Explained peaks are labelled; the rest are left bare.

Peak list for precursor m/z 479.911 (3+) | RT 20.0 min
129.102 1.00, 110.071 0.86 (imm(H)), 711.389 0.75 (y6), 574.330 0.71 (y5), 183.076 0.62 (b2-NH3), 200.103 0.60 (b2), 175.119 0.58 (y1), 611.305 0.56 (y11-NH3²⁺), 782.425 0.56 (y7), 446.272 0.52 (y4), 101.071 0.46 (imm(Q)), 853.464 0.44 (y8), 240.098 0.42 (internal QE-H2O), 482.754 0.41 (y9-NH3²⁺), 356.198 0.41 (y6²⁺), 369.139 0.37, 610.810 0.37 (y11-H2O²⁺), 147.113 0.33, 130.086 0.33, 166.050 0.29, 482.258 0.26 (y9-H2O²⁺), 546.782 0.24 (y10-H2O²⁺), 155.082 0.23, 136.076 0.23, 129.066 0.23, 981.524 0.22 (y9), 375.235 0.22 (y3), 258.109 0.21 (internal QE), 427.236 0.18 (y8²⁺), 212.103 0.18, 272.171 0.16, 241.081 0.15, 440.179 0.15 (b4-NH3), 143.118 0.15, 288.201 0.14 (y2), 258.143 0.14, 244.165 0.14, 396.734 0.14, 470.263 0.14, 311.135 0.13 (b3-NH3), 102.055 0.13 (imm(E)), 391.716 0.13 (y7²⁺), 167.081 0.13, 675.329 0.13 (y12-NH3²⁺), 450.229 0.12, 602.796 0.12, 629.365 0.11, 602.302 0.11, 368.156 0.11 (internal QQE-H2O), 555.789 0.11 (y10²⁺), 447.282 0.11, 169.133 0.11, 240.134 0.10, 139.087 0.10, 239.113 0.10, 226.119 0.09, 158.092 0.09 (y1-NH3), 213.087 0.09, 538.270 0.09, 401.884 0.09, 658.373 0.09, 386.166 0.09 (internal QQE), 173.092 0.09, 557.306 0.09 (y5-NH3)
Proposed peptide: AQQEQAAHQASLR - almost certain
Elemental formula: C58H96N22O21
Calculated monoisotopic mass: 1436.7120 Da
Explained intensity: 65%
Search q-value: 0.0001
Source protein: Transforming acidic coiled-coil-containing protein 2 (TACC2, O95359)
Location: 2899-2911
Observed mass: 1436.711 Da

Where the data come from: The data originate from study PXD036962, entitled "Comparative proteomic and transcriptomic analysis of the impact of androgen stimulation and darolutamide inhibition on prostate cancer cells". Species of origin: Homo sapiens. Sample conditions: strain: VCaP; material: prostate cancer cell line. Digested with trypsin. Recorded with HCD fragmentation (instrument: Q Exactive Plus).